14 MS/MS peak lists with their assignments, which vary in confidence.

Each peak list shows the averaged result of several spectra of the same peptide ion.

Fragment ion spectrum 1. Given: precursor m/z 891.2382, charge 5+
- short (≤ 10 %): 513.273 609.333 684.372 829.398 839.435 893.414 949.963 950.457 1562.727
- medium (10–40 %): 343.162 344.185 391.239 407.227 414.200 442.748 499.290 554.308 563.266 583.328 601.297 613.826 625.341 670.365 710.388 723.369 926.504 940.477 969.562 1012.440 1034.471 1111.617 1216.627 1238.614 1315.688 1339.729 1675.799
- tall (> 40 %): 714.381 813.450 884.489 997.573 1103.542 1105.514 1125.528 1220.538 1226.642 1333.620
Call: GTDPDHIFEILLEAEVDVRDVTEEEGN[Deamidated]IVIYTEPTDLHK, 90%
Molecular formula: C196H303N47O71
Fragment ions:
710.388 y6
839.435 y7
940.477 y8
1103.542 y9
1216.627 y10
1315.688 y11
1012.440 b9
1125.528 b10
563.266 b10++
1238.614 b11

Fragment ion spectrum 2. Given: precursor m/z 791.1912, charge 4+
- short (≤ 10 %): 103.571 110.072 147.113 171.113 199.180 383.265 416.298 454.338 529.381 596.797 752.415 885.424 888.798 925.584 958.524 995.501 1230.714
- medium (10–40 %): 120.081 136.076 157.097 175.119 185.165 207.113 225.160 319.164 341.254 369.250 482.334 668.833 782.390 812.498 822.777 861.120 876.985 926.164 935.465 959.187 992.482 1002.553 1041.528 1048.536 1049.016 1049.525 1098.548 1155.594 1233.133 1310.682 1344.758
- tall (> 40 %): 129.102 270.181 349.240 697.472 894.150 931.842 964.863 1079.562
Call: GVLVLVDGVRQGTDTGHLNGTFLDPALIKR, 99%
Molecular formula: C140H233N41O42
Fragment ions:
175.119 y1
416.298 y3
529.381 y4
697.472 y6
349.240 y6++
812.498 y7
925.584 y8
1230.714 y11
1344.758 y12
876.985 y16++
822.777 y23+++
861.120 y24+++
894.150 y25+++
931.842 y26+++
964.863 y27+++
1002.553 y28+++
157.097 b2
270.181 b3
369.250 b4
482.334 b5
1233.133 b24++
129.102 a2
341.254 a4
454.338 a5
110.072 imm. H
120.081 imm. F

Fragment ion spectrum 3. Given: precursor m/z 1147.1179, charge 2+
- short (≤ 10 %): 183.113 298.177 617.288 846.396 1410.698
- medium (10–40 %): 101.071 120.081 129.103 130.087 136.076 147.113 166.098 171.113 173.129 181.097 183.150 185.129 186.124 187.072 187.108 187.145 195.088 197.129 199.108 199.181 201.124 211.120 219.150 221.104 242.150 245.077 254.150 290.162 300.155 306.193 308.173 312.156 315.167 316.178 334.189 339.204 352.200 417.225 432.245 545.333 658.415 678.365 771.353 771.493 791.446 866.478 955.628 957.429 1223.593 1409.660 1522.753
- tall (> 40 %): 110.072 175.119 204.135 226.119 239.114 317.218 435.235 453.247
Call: HTITPQLSTEDN[Deamidated]ALLLIDLGK, 99%
Molecular formula: C101H169N25O35
Fragment ions:
147.113 y1
204.135 y2
317.218 y3
432.245 y4
545.333 y5
658.415 y6
771.493 y7
955.628 y9
239.114 b2
352.200 b3
453.247 b4
678.365 b6
791.446 b7
1223.593 b11
1409.660 b13
1522.753 b14
129.103 y1-H2O
130.087 y1-NH3
186.124 y2-H2O
187.108 y2-NH3
221.104 b2-H2O
334.189 b3-H2O
435.235 b4-H2O
211.120 a2
171.113 internal LG
173.129 internal LS-CO
181.097 internal TP-H2O
183.113 internal LS-H2O
185.129 internal AL
187.072 internal N[Deamidated]A
199.108 internal TP
201.124 internal LS
226.119 internal PQ
242.150 internal QL
245.077 internal ED
300.155 internal N[Deamidated]AL
339.204 internal PQL
101.071 imm. Q
110.072 imm. H

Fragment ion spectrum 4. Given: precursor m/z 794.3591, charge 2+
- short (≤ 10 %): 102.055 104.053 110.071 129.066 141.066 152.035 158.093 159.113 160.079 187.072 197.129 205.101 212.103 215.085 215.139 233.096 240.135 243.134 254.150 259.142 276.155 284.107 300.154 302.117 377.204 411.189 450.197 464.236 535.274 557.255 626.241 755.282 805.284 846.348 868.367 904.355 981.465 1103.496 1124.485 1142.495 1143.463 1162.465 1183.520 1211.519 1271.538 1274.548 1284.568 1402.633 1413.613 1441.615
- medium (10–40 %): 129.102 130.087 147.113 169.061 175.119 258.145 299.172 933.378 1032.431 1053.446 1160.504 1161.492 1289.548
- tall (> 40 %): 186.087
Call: GQIEGAVSSSDASTEK with a sodium ion in place of a proton (+21.982 Da) (unlocalised), 99%
Fragment ions:
147.113 y1
276.155 y2
377.204 y3
464.236 y4
535.274 y5
846.348 y8
933.378 y9
1160.504 y12
1289.548 y13
1402.633 y14
186.087 b2
299.172 b3
1053.446 b11
1124.485 b12
1211.519 b13
1441.615 b15
129.102 y1-H2O
130.087 y1-NH3
258.145 y2-H2O
1142.495 y12-H2O
1271.538 y13-H2O
169.061 b2-NH3
411.189 b4-NH3
158.093 a2
1183.520 a13
1413.613 a15
129.066 internal GA
187.072 internal EG
215.139 internal IE-CO
243.134 internal IE
300.154 internal IEG
102.055 imm. E
1161.492 y12 isotope

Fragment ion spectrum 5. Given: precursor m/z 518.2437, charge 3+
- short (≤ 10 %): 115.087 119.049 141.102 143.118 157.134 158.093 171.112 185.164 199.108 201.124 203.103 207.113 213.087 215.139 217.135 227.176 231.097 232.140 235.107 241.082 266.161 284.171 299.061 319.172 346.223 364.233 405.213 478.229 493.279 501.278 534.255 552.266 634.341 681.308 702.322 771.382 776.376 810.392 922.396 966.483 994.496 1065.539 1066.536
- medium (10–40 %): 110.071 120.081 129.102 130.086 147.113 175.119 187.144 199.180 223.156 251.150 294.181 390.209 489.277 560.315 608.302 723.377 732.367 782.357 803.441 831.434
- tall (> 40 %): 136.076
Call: HLLEDYTEEEFK, 99%
Molecular formula: C70H101N15O25
Fragment ions:
147.113 y1
294.181 y2
552.266 y4
681.308 y5
782.357 y6
251.150 b2
364.233 b3
493.279 b4
608.302 b5
129.102 y1-H2O
130.086 y1-NH3
405.213 y3-H2O
534.255 y4-H2O
346.223 b3-H2O
223.156 a2
199.180 internal LL-CO
203.103 internal TE-CO
213.087 internal TE-H2O
227.176 internal LL
231.097 internal TE
110.071 imm. H
120.081 imm. F
136.076 imm. Y

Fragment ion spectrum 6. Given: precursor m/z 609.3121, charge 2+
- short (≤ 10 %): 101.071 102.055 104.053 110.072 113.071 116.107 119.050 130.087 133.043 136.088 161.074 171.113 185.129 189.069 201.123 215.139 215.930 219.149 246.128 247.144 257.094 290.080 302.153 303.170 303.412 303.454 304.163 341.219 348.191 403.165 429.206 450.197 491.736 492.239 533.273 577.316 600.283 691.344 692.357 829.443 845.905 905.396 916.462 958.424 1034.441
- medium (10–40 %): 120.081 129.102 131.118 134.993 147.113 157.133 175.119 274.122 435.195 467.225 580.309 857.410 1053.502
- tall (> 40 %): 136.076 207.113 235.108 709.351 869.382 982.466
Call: GMLSHWM[Oxidation]VIK, 90%
Molecular formula: C55H88N14O13S2
Fragment ions:
147.113 y1
829.443 y6
916.462 y7
189.069 b2
302.153 b3
958.424 b8
129.102 y1-H2O
130.087 y1-NH3
1053.502 b9-H2O
161.074 a2
577.316 p-CH4SO++
104.053 imm. M
110.072 imm. H

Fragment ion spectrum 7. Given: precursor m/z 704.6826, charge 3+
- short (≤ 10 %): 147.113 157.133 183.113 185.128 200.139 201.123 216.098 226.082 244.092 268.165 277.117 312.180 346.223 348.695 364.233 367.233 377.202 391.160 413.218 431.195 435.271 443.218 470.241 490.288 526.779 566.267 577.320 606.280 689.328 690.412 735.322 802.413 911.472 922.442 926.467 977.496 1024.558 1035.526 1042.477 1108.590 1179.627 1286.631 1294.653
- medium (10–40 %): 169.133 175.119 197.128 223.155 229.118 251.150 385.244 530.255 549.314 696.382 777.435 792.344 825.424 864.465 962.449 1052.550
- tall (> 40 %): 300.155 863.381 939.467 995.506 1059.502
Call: HILANFEN[Deamidated]LPVAGEYMHR, 99%
Molecular formula: C95H142N26O27S
Fragment ions:
175.119 y1
312.180 y2
443.218 y3
606.280 y4
735.322 y5
792.344 y6
863.381 y7
962.449 y8
1059.502 y9
530.255 y9++
251.150 b2
364.233 b3
435.271 b4
549.314 b5
696.382 b6
348.695 b6++
825.424 b7
413.218 b7++
1042.477 y9-NH3
346.223 b3-H2O
922.442 b8-H2O
1035.526 b9-H2O
223.155 a2
157.133 internal LA-CO
169.133 internal PV-CO
185.128 internal LA
197.128 internal PV
201.123 internal N[Deamidated]L-CO
229.118 internal N[Deamidated]L
268.165 internal PVA
277.117 internal FE
391.160 internal NFE

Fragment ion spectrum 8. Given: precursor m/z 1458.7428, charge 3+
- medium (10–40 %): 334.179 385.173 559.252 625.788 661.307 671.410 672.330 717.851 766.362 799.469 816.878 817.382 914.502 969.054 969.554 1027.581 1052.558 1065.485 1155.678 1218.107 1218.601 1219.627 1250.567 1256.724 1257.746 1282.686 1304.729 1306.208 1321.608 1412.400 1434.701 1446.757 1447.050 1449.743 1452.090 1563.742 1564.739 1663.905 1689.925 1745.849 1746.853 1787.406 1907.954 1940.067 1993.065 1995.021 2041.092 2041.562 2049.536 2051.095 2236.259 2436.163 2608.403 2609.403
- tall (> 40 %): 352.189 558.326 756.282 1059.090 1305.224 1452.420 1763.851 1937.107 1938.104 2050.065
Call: HHQTYVN[Deamidated]N[Deamidated]ANAALESLPEFAN[Deamidated]LPVEELITKLDQLPADKK, 40%; HHQTYVN[Deamidated]NAN[Deamidated]AALESLPEFAN[Deamidated]LPVEELITKLDQLPADKK, 20%; HHQTYVNN[Deamidated]AN[Deamidated]AALESLPEFAN[Deamidated]LPVEELITKLDQLPADKK, 15%; HHQTYVN[Deamidated]N[Deamidated]AN[Deamidated]AALESLPEFANLPVEELITKLDQLPADKK, 10%
Fragment ions (best match):
558.326 y5
671.410 y6
799.469 y7
914.502 y8
1027.581 y9
1155.678 y10
1256.724 y11
1937.107 y17
969.054 y17++
2236.259 y20
2609.403 y23
1305.224 y23++
1689.925 y31++
766.362 b6
385.173 b3-H2O
969.554 y17++ isotope
1257.746 y11 isotope
1938.104 y17 isotope

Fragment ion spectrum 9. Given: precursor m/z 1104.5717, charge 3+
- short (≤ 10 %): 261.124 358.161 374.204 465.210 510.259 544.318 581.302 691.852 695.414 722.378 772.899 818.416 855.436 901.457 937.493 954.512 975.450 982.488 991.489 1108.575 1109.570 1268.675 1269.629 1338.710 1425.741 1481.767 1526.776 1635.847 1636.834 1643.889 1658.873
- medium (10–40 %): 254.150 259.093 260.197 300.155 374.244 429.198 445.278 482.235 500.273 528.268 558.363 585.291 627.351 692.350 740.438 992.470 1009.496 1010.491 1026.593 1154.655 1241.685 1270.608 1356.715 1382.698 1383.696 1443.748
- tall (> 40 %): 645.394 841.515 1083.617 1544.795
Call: GIEEVGPNN[Deamidated]VPYIVATITSN[Deamidated]SAGGQPVSLANLK, 50%; GIEEVGPN[Deamidated]NVPYIVATITSN[Deamidated]SAGGQPVSLANLK, 50%
Fragment ions (best match):
260.197 y2
374.244 y3
445.278 y4
558.363 y5
645.394 y6
841.515 y8
1026.593 y10
1083.617 y11
1154.655 y12
1241.685 y13
1356.715 y14
1443.748 y15
722.378 y15++
1544.795 y16
772.899 y16++
300.155 b3
429.198 b4
528.268 b5
585.291 b6
1010.491 b10
1270.608 b12
1383.696 b13
1338.710 y14-H2O
1425.741 y15-H2O
1526.776 y16-H2O
510.259 b5-H2O
992.470 b10-H2O
1636.834 b16-H2O
500.273 a5
982.488 a10
254.150 internal VGP
259.093 internal EE
261.124 internal PY
358.161 internal EEV
374.204 internal PYI
544.318 internal PYIVA

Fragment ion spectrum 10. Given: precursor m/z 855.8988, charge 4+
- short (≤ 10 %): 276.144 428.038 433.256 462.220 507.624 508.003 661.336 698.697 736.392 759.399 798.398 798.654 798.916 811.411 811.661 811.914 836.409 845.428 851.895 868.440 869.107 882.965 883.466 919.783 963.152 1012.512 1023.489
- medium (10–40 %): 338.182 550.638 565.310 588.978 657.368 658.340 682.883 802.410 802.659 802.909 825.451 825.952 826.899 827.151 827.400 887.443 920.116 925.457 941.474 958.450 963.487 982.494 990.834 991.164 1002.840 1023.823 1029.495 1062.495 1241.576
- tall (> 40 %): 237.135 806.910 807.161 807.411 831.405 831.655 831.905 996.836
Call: HVTLNGS[Phospho]EESIITDDERPFVAH[Phospho]RPSAVQR, 45%; HVTLNGSEES[Phospho]IITDDERPFVAH[Phospho]RPSAVQR, 10%; none of these, 45%
Fragment ions (best match):
657.368 y6
237.135 b2
338.182 b3
565.310 b5
1012.512 y8-H2O
433.256 b4-H2O
831.405 p-H3PO4++++
831.655 p-H3PO4++++ isotope
831.905 p-H3PO4++++ 2nd isotope

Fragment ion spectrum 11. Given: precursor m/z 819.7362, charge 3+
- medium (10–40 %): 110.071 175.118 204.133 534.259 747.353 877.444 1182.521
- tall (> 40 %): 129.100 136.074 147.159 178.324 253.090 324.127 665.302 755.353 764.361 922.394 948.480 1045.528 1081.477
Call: HN[Deamidated]INVNAIAPGYM[Oxidation]ATNNTQQLR, 80%; none of these, 20%
Fragment ions:
175.118 y1
755.353 y13++
253.090 b2
764.361 b7
877.444 b8
948.480 b9
1045.528 b10
110.071 imm. H
136.074 imm. Y

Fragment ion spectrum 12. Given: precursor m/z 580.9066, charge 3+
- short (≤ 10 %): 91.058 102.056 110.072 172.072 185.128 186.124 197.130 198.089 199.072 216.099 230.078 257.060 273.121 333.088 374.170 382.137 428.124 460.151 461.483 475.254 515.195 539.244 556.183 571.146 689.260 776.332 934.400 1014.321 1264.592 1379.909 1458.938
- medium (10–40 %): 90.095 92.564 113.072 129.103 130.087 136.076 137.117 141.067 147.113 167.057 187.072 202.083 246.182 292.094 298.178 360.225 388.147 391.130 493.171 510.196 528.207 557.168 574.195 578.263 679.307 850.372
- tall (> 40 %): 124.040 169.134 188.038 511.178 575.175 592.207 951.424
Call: GM[Oxidation]GESN[Deamidated]PVTGN[Deamidated]TCDNVK, 90%
Molecular formula: C67H109N19O31S2
Fragment ions:
147.113 y1
246.182 y2
360.225 y3
475.254 y4
578.263 y5
679.307 y6
391.130 b4
129.103 y1-H2O
130.087 y1-NH3
776.332 y7-H2O
934.400 y9-H2O
141.067 b2-CH4SO
198.089 b3-CH4SO
460.151 b5-H2O
575.175 b6-H2O
298.178 internal PVT
333.088 internal CDN
102.056 imm. E

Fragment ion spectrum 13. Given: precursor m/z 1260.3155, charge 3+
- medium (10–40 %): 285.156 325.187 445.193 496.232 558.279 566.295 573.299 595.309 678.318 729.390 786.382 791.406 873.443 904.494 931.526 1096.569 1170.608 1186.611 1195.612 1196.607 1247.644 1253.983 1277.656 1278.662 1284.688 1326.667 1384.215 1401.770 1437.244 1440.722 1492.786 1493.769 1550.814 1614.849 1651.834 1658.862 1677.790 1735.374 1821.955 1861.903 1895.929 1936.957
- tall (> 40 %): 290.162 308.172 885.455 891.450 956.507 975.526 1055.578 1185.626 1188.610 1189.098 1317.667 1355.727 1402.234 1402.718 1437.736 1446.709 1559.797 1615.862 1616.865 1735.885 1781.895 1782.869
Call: HGLPASDIIAPN[Deamidated]LVELEILC[Carbamidomethyl]EHAVNN[Deamidated]VEEAVLAAR, 50%; HGLPASDIIAPN[Deamidated]LVELEILC[Carbamidomethyl]EHAVN[Deamidated]NVEEAVLAAR, 40%
Fragment ions (best match):
1186.611 y11
1493.769 y14
1782.869 y16
1895.929 y17
1402.718 y25++
1195.612 y33+++
308.172 b3
678.318 b7
791.406 b8
904.494 b9
975.526 b10
1247.644 b23++
290.162 b3-H2O
285.156 internal AVN

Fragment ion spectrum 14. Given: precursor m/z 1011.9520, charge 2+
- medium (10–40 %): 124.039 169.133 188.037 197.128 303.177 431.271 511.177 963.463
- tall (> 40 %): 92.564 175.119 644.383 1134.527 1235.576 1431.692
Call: GM[Oxidation]GESNPVTGNTCDNVKQR, 90%
Molecular formula: C78H131N27O32S2
Fragment ions:
175.119 y1
303.177 y2
431.271 y3
644.383 y5
963.463 y8
1134.527 y10
1235.576 y11
1431.692 y13
169.133 internal PV-CO
197.128 internal PV

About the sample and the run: Biological source: Escherichia coli. The technique used to fragment the peptides was HCD.